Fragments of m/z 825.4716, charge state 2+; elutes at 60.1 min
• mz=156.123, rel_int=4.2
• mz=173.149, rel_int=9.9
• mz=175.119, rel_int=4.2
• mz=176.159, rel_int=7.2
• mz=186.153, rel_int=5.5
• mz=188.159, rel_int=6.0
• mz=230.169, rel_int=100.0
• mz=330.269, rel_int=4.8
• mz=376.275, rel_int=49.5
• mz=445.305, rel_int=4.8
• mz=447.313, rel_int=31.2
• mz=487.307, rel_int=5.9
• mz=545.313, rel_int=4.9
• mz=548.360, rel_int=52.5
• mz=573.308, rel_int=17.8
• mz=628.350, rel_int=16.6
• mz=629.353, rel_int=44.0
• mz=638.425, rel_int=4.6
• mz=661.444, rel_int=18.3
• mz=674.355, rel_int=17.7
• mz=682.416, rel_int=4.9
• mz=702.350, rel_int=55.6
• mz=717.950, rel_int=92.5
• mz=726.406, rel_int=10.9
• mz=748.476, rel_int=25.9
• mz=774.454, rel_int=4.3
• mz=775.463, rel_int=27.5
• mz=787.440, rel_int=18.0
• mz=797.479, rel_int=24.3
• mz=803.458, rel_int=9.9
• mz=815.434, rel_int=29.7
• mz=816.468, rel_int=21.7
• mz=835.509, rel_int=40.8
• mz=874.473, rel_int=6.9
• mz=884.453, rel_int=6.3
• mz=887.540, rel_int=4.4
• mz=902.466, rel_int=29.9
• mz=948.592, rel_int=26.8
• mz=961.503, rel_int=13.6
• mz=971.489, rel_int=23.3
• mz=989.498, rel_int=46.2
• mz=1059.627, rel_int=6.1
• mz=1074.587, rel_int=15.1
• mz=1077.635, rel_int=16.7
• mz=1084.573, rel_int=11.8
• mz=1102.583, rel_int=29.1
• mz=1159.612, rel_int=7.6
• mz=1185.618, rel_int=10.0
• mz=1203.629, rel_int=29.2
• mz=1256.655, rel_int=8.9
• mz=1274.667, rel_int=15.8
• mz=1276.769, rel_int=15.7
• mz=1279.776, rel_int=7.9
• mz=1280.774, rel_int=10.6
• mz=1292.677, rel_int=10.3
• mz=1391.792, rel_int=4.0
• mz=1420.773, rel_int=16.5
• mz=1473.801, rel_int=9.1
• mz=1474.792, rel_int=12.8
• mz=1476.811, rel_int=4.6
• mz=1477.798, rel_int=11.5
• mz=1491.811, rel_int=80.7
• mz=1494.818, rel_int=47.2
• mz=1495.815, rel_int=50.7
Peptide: [TMT6plex]-DK[Succinyl]ELSSITAK[TMT6plex] (0.90)
Chemical formula: C66[13C]8H126N14[15N]2O25
Mass error: -0.2 ppm
Explained intensity: 57%
Cleavages seen: 8 of 9
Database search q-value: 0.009
Annotation:
ion	m/z
cleaved tag	230.169
y1	376.275
y2	447.313
a2	545.313
y3	548.360
b2	573.308
y4	661.444
a3	674.355
b3	702.350
y5	748.476
a4	787.440
b4	815.434
parent-H2O^2	816.468
y6	835.509
a5	874.473
b5-H2O	884.453
b5	902.466
y7	948.592
a6	961.503
b6-H2O	971.489
b6	989.498
y8-H2O	1059.627
a7	1074.587
y8	1077.635
b7-H2O	1084.573
b7	1102.583
b8-H2O	1185.618
b8	1203.629
b9-H2O	1256.655
b9	1274.667

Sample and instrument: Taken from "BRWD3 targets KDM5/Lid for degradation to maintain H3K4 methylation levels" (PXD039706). The sample was obtained from Drosophila melanogaster. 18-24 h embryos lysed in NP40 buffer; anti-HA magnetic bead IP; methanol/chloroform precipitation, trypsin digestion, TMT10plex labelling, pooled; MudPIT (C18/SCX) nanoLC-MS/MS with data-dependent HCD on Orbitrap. Recorded for this sample: material: embryos; time: 18-24 h after egg laying; extract: anti-HA immunoprecipitation; mixed conditions: BRWD3-HA IP and Oregon-R control IP, 3 replicates each. The protease here was trypsin. Recorded with HCD fragmentation (instrument: Orbitrap Fusion).